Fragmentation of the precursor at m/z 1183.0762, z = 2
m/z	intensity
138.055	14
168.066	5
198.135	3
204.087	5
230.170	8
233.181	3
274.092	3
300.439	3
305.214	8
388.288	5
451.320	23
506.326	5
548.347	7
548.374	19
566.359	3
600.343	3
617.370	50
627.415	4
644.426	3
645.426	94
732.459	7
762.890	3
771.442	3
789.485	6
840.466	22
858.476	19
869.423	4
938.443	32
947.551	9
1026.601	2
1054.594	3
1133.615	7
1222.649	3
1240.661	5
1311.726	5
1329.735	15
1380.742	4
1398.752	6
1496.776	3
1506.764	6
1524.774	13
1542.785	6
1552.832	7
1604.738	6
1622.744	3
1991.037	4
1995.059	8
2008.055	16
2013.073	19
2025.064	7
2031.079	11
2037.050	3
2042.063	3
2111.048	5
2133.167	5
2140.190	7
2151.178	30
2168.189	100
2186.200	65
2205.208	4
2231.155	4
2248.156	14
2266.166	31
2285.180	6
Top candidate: [TMTpro]-SRS[Phospho]PGS[Phospho]PVGEGTGSPPK[TMTpro] (0.95)
Theoretical neutral mass: 2364.1373 Da | Precursor error: +0.2 ppm | Share of listed intensity explained: 39% | Backbone bonds with an ion: 10 of 16 | Precursor neutral mass: 2364.138 Da | Order not shown by the fragments: S1-R2, S3-G5, P7-V8, G9-E10, G11-T12
Matched peaks:
m/z 305.21: intact tag
m/z 451.32: y(1)
m/z 548.35: b(2)
m/z 548.37: y(2)
m/z 617.37: b(3)-H3PO4
m/z 627.42: y(3)-H2O
m/z 645.43: y(3)
m/z 732.46: y(4)
m/z 771.44: b(5)-H3PO4
m/z 789.49: y(5)
m/z 869.42: b(5)
m/z 938.44: b(6)-H3PO4
m/z 947.55: y(7)
m/z 1133.62: y(9)
m/z 1311.73: y(11)-H2O
m/z 1329.74: y(11)
m/z 1398.75: y(12)-H3PO4
m/z 1552.83: y(14)-H3PO4
m/z 1622.74: b(14)-H3PO4

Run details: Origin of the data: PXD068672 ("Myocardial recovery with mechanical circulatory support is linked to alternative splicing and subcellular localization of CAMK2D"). Organism(s): Homo sapiens. Experimental condition: material: left ventricular myocardium. Peptides were generated by digestion with trypsin. The data come from Q Exactive HF-X. Peaks come from MaxQuant's processed lists, in which most multiply charged fragments are given as 1+.